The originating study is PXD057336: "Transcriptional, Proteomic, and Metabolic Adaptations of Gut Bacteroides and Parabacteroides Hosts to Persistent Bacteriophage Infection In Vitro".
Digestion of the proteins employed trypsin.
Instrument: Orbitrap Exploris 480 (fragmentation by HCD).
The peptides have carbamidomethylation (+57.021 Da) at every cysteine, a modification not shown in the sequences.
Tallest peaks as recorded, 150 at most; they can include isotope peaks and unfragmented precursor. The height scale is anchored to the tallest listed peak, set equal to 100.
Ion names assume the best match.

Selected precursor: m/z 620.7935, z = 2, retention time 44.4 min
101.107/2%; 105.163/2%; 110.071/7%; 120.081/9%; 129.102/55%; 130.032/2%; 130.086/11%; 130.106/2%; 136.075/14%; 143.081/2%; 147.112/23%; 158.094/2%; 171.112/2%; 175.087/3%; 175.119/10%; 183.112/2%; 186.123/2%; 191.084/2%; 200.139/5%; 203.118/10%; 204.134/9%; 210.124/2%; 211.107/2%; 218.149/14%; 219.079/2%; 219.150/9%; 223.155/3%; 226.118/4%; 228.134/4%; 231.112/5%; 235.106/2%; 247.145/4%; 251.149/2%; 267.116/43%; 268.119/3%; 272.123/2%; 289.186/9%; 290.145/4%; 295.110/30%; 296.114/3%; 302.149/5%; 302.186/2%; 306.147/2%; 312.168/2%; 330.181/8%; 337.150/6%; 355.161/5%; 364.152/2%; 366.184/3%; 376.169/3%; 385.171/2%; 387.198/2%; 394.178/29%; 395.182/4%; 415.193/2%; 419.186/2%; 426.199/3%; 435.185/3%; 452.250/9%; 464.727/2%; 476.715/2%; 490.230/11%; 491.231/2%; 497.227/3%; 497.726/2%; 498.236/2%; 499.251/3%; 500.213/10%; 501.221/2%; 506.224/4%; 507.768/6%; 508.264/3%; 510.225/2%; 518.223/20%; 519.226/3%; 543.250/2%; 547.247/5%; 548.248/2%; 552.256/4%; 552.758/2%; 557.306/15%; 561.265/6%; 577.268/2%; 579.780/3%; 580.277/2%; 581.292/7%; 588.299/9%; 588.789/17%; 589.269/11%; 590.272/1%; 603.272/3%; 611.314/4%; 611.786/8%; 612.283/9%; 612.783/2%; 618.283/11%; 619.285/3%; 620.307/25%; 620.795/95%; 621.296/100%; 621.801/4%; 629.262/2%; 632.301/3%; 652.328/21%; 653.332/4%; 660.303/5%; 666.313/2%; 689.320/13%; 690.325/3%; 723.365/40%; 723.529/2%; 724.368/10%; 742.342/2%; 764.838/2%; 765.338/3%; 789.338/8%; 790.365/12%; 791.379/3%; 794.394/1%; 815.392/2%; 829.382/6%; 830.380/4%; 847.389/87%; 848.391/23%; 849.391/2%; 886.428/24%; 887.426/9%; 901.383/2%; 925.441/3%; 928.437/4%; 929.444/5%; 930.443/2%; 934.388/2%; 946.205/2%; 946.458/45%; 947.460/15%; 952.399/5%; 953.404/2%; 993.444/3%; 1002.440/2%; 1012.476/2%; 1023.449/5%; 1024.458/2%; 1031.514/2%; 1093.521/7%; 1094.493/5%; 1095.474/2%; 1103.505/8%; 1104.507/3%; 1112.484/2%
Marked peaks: 101.107 [immonium K], 129.102 [y1-H2O], 130.086 [y1-NH3], 130.106 [y1-H2O isotope], 136.075 [immonium Y], 147.112 [y1], 200.139 [y2-H2O], 218.149 [y2], 272.123 [internal AAE], 289.186 [y3], 337.150 [b3-H2O], 355.161 [b3], 364.152 [internal AEY], 435.185 [internal YAAE], 452.250 [y4], 490.230 [a4], 491.231 [a4 isotope], 499.251 [y9-NH3++], 500.213 [b4-H2O], 507.768 [y9++], 518.223 [b4], 519.226 [b4 isotope], 581.292 [y5], 611.786 [precursor-H2O++], 612.283 [precursor-NH3++], 612.783 [precursor-NH3++ isotope], 620.795 [precursor++], 621.296 [precursor++ isotope], 621.801 [precursor++ 2nd isotope], 632.301 [a6], 652.328 [y6], 653.332 [y6 isotope], 660.303 [b6], 723.365 [y7], 724.368 [y7 isotope], 789.338 [b7], 886.428 [y8], 887.426 [y8 isotope], 934.388 [b8-H2O], 952.399 [b8], 953.404 [b8 isotope], 1023.449 [b9], 1024.458 [b9 isotope]
Top hit: [Gln->pyro-Glu]-QDKYAAEYAAK
Reliability: very high, 99%
Mods: cyclisation to pyroglutamate on the N-terminus
Matched intensity: 46%
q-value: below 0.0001
Measured neutral mass: 1239.572 Da
Looks chimeric with: M[Oxidation]FVGTAAQEDR [z=2] - 175.119 [y1], 290.145 [y2], 295.110 [b2], 394.178 [b3], 419.186 [y3], 547.247 [y4], 618.283 [y5], 689.320 [y6], 790.365 [y7], 847.389 [y8], 946.458 [y9], 1093.521 [y10]